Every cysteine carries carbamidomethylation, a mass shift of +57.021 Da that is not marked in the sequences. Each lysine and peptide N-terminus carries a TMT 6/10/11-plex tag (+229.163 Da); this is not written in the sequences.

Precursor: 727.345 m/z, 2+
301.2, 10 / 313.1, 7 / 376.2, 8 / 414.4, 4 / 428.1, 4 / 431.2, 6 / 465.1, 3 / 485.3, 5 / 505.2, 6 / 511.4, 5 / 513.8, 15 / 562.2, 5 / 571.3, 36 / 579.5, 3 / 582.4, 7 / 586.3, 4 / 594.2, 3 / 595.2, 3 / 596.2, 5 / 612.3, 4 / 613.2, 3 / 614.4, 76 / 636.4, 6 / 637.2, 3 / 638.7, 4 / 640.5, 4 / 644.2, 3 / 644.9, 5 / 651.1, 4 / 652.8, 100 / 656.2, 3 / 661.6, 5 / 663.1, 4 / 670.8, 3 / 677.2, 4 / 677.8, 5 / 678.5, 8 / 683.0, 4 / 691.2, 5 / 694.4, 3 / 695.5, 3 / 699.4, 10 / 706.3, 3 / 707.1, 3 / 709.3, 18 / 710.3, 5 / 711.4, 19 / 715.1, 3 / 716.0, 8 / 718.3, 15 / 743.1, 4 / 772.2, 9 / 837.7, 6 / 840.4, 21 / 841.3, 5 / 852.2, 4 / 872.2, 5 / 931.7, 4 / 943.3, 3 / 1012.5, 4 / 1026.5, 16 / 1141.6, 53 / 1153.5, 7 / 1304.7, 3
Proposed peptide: APLAEEWDYM, probability 99%
Monoisotopic mass: 1452.6798 Da
Cleavages seen: 8 of 9
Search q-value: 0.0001
Protein: Amine oxidase [flavin-containing] B (Maob, P19643)
Residues: 137-146
Protein's organism: Rattus norvegicus
Neutral mass: 1452.675 Da
Matched peaks:
614.4 → y4
1141.6 → b8
840.4 → b6
711.4 → b5
1026.5 → b7
718.3 → prec-H2O^2
301.2 → b1
582.4 → b4
313.1 → y2
1153.5 → y9
511.4 → b3
596.2 → y4-H2O
841.3 → b6 M+1
428.1 → y3
943.3 → y7
1304.7 → b9

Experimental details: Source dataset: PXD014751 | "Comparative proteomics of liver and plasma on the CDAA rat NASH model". Sample origin: Rattus norvegicus. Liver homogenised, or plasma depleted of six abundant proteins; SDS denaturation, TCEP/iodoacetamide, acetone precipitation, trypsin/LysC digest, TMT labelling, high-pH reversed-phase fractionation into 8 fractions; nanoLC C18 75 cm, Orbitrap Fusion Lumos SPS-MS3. Sample details: strain: Han Wistar (RjHan:WI); time: 12 weeks on diet; diet: CDAA and CSAA animals mixed in one TMT plex. Peptides were produced with trypsin as the protease. Spectra were recorded on Orbitrap Fusion Lumos using CID fragmentation. Low-resolution MS/MS; allow 0.5 m/z on fragment masses.